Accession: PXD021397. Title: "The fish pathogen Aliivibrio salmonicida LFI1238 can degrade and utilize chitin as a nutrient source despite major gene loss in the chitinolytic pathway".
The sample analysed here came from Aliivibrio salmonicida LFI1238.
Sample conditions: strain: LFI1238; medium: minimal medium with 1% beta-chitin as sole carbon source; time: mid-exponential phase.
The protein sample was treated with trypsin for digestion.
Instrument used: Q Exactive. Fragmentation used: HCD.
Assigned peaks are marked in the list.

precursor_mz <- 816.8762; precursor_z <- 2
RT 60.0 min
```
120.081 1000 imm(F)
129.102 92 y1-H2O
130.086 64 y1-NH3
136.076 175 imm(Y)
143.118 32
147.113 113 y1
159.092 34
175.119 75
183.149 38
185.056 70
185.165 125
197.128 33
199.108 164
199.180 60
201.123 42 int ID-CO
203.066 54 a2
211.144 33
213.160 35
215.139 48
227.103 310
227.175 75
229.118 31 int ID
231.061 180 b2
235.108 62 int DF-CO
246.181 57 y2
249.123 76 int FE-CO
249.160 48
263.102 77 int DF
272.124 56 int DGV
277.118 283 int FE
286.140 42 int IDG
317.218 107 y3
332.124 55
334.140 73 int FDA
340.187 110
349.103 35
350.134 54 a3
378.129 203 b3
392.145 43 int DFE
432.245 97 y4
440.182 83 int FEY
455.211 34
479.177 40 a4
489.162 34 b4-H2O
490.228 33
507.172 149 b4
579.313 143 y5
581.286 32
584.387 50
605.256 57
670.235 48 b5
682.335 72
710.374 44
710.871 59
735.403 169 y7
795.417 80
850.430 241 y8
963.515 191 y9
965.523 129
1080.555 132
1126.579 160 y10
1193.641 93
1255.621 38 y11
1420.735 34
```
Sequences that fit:
1. DDFEYIDGVFDAVK 0.99
Calculated monoisotopic mass: 1631.7355 Da
Intensity explained: 66%
Cleavages seen: 11 of 13
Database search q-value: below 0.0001
Protein match: D,D-heptose 1,7-bisphosphate phosphatase (gmhB, B6EHZ1)
Species: Aliivibrio salmonicida
Measured neutral mass: 1631.738 Da
Likely also present: VIPELNGLLTGMAFR/2 at m/z 815.95, with y1 175.119, b2 213.160, y5 581.286, y6 682.335, y7 795.417, y9 965.523